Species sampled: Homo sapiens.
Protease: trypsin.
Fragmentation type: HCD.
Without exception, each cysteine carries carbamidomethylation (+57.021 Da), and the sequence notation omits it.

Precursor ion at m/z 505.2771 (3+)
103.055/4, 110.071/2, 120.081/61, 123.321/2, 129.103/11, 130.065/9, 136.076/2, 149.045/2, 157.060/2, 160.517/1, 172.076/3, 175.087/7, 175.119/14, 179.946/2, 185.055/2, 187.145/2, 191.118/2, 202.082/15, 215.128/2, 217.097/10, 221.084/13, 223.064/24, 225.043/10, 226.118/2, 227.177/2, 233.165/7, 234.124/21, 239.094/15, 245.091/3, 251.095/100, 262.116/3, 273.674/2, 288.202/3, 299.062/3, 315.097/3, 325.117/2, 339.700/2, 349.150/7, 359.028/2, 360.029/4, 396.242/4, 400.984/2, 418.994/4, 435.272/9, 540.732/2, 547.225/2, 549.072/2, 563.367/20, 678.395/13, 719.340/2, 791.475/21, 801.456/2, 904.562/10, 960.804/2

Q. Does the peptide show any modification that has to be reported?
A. No, there is none to report.

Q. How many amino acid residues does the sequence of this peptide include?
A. It contains 12 residues.

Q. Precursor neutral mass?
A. Take the m/z, subtract 1.00728, multiply what remains by 3, and you get 1512.809 Da.

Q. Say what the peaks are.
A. y1 +R (175.119) | y2 +L (288.202) | y3 +F (435.272) | y4 +K (563.367) | y5 +D (678.395) | y5++ (339.700) | y6 +L (791.475) | y6++ (396.242) | y7 +I (904.562) | b2 +NF (262.116) | b3 +S (349.150) | y4-NH3++ (273.674) | b2-NH3 (245.091) | a2 (234.124) | internal SN (202.082) | internal IL (227.177) | immonium F (120.081)

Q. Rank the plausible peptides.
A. NFSNFILDKFLR 99%

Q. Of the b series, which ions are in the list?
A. b2 and b3.

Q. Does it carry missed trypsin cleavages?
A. Yes, 1; the enzyme did not cut after K9.

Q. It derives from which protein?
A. Cytochrome P450 1B1 (CYP1B1, Q16678), residues 267 to 278.

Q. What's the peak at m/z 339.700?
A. At m/z 339.700: y5++, corresponding to the last 5 residues (DKFLR), charge 2+.